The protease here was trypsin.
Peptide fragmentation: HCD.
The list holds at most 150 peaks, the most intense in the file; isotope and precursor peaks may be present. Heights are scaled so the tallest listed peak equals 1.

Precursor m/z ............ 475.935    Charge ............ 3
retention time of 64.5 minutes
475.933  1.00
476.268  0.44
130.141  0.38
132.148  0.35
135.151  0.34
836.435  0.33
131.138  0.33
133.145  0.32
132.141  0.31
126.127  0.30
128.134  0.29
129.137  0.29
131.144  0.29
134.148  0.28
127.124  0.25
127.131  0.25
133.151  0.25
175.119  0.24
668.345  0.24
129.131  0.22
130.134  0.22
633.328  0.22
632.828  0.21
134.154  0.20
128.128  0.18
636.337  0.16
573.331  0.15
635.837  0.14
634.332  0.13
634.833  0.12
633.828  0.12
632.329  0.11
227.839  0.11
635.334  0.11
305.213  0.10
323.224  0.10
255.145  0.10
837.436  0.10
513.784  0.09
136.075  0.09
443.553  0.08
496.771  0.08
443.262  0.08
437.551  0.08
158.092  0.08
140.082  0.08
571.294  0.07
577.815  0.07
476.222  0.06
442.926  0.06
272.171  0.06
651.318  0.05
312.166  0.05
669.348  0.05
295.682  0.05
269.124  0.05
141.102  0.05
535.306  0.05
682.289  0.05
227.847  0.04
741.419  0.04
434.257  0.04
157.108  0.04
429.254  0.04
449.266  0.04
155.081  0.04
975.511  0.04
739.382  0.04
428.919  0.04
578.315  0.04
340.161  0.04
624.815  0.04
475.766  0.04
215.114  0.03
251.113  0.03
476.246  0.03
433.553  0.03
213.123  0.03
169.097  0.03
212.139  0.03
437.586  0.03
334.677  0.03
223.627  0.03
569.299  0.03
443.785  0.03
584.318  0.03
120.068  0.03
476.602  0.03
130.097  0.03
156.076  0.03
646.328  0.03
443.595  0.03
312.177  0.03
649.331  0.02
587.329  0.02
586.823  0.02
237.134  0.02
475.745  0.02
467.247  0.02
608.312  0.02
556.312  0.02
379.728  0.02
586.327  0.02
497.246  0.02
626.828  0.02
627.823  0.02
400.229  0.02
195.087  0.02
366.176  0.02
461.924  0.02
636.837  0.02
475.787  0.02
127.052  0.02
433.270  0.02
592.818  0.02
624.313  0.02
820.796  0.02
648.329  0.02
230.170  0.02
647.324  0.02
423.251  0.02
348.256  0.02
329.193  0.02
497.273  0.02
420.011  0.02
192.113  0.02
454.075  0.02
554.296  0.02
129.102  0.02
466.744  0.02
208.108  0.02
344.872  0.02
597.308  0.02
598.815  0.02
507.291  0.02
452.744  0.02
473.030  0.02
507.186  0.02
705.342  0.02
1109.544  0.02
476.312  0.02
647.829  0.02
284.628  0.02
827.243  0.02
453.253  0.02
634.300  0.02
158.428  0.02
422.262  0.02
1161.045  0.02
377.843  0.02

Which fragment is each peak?
y1: 175.119
y2: 272.171
y3: 329.193
y4: 400.229
y6: 571.294
y7: 668.345
y7²⁺: 334.677
y8: 739.382
y9: 836.435
y10²⁺: 496.771
b1: 434.257
b2²⁺: 295.682
b4²⁺: 379.728
b7²⁺: 513.784
b9²⁺: 577.815
y1-H2O: 157.108
y1-NH3: 158.092
y2-NH3: 255.145
y3-NH3: 312.166
y5-NH3: 497.246
y7-NH3: 651.318
y10-NH3: 975.511
b2-NH3: 573.331
b4-NH3: 741.419
b9-NH3²⁺: 569.299
parent³⁺: 475.933
int(PGN): 269.124
int(APGN): 340.161
intact tag: 305.213
reporter ion: 126.127
reporter ion: 127.124
reporter ion: 127.131
reporter ion: 128.128
reporter ion: 128.134
reporter ion: 129.131
reporter ion: 129.137
reporter ion: 130.134
reporter ion: 130.141
reporter ion: 131.138
reporter ion: 131.144
reporter ion: 132.141
reporter ion: 132.148
reporter ion: 133.145
reporter ion: 133.151
reporter ion: 134.148
reporter ion: 134.154
reporter ion: 135.151
parent³⁺ iso1: 476.268
parent³⁺ iso2: 476.602
y10²⁺ iso1: 497.273
b9²⁺ iso1: 578.315
y7 iso1: 669.348
y9 iso1: 837.436

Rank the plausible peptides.
(tmtpro)-ERPAPGNAGPR
Confidence in the match: 99%

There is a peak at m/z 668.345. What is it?
You are looking at y7 at m/z 668.345, which corresponds to the last 7 residues (PGNAGPR), charge 1+.